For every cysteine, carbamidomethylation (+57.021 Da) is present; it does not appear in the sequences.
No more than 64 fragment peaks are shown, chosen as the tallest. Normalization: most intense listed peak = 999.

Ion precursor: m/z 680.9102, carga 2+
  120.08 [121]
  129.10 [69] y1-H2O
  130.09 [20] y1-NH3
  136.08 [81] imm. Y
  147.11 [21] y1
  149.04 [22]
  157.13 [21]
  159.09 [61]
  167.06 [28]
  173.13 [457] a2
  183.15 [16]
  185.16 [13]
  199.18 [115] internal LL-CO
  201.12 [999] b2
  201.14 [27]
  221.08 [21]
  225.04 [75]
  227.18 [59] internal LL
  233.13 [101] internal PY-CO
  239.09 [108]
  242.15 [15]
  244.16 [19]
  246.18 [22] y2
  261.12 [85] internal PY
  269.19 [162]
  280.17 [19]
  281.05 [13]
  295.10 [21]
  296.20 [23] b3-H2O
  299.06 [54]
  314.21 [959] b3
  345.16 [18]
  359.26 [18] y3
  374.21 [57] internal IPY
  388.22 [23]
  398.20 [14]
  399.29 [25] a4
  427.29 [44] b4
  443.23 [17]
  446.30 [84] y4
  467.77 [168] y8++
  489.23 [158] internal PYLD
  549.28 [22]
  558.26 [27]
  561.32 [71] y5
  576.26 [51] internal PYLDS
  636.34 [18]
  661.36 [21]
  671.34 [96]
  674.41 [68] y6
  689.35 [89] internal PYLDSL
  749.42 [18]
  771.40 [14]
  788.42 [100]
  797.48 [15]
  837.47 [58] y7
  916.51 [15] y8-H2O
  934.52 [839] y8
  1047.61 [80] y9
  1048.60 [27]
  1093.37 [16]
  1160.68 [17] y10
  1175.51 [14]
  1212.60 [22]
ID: SLLIPYLDSLVK (prob. 99%)
Modifications: none | Error: +3.3 ppm | Explained intensity: 79% | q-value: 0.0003 | From protein: Importin 5 (IPO5, A0ABI0P597) | Protein positions: 476-487 | Species: Bos taurus

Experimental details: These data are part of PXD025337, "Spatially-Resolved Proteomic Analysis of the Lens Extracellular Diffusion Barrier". Sampled organism(s): Bos taurus. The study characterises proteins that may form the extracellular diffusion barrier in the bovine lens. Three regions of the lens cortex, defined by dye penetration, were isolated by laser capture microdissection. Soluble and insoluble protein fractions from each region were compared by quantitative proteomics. Conditions of this sample: material: lens cortex (laser capture microdissected). Cleaved with trypsin. Acquired on Q Exactive Plus with HCD.